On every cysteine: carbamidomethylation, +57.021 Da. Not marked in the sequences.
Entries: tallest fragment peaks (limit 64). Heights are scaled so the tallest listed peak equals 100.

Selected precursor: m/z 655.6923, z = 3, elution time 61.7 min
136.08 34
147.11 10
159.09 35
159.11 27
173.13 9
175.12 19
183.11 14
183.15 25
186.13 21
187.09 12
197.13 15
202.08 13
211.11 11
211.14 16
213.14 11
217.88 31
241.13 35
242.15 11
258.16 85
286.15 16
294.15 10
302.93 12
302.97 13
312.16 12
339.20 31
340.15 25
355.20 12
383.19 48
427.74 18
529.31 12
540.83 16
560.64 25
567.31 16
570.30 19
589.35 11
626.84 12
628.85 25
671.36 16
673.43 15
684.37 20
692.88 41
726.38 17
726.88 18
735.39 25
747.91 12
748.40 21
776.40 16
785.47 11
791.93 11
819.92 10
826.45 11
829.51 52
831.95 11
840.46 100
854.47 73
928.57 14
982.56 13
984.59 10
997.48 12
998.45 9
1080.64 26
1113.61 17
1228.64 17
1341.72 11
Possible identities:
* WVPLQIDMKPEVPREK, firm
Formula: C90H145N23O24S
Precursor mass error: -0.1 ppm
Explained intensity: 43%
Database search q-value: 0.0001
Source protein: La-related protein 1 (LARP1, Q6PKG0)
Location: 252-267
Organism: Homo sapiens
Observed mass: 1964.055 Da
Residues the ladder does not order: W1-V2, P10-V12, P13-E15
Annotated peaks: y14++ = 840.46 | a2 = 258.16 | y7 = 854.47 | W immonium = 159.09 | int(PLQ) = 339.20 | y14+++ = 560.64 | y12++ = 735.39 | y12-NH3++ = 726.88 | y7++ = 427.74 | y12-H2O++ = 726.38 | y10 = 1228.64 | y9 = 1113.61 | int(PLQID) = 567.31 | y11++ = 671.36 | b2 = 286.15 | y8 = 982.56 | y4 = 529.31 | int(KPE) = 355.20 | y11 = 1341.72 | y14-NH3++ = 831.95 | y13++ = 791.93 | y1 = 147.11

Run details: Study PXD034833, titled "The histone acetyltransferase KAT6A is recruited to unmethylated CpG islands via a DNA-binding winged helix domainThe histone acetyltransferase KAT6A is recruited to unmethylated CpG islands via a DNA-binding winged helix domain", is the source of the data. The sample comes from Homo sapiens. Affinity purification–mass spectrometry to identify interaction partners of the histone acetyltransferase KAT6A. FLAG-HA-tagged wild-type KAT6A, a winged helix WH1 KQ-AA DNA-binding mutant and a FLAG-HA-GFP control were stably expressed in HEK293 cells and immunoprecipitated, in biological triplicates. Experimental condition: strain: HEK293; material: cells; extract: FLAG immunoprecipitation. The proteins had been digested by trypsin. Mass spectrometer Q Exactive HF, fragmentation HCD.